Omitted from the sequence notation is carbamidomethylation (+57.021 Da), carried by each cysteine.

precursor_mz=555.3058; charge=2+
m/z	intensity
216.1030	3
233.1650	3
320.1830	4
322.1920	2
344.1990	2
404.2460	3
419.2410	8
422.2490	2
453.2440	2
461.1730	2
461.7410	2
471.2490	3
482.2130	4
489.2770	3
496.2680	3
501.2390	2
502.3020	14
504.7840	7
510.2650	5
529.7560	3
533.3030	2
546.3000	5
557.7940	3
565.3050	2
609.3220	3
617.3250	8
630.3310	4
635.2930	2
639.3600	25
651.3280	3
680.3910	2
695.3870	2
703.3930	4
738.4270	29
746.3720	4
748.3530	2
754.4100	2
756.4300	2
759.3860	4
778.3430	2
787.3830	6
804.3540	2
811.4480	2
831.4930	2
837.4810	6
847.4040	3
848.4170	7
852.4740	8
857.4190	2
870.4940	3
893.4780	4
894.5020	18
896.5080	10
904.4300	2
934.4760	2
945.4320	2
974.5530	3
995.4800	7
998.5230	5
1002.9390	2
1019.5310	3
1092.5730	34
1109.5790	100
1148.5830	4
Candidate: TNGVVHVIDR
Assignment confidence: very strong
Modified residues: none; Elemental formula: C47H80N16O15; Calculated monoisotopic mass: 1108.5989 Da; Backbone bonds with an ion: 6 of 9; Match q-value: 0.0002; From protein: Periostin (POSTN, Q15063); Taxon: Homo sapiens; Peptide ends: one end was not made by the enzyme; Order taken from the database: V7-R10
Ion assignments: 320.1830 (y5^2), 453.2440 (b5-H2O), 471.2490 (b5), 496.2680 (y9-NH3^2), 502.3020 (y4), 504.7840 (y9^2), 546.3000 (precursor-H2O^2), 639.3600 (y5), 738.4270 (y6), 837.4810 (y7), 894.5020 (y8)

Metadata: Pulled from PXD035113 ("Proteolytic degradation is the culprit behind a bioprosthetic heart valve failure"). Species sampled: Homo sapiens. Protease used: trypsin. The data come from maXis.